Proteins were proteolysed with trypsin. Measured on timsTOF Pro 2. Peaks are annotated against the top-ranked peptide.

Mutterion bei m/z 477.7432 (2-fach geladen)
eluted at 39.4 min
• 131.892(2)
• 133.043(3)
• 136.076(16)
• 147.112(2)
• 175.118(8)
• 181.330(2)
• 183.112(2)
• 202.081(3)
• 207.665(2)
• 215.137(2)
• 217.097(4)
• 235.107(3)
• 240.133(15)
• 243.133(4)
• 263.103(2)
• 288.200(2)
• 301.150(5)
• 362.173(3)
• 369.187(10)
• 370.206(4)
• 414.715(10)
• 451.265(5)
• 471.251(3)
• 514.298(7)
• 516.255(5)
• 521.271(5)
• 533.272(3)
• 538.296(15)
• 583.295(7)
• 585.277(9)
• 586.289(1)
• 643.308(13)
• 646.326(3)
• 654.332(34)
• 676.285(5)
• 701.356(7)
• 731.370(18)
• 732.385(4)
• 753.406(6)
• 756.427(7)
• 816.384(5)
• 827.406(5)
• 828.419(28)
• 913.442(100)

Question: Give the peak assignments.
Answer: 175.118 is y1; 202.081 is b2; 301.150 is b3; 583.295 is y4; 654.332 is y5; 753.406 is y6

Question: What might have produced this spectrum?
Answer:
1. NSVAFFNR (0.95)

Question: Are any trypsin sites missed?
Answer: No missed sites.

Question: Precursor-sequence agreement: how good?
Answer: The deviation from the calculated m/z of 477.7432 is -0.1 ppm.

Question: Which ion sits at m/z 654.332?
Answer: The signal at m/z 654.332 is annotated y5: the last 5 residues (AFFNR), charge 1+.

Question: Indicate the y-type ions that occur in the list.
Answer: y1, y4, y5 and y6.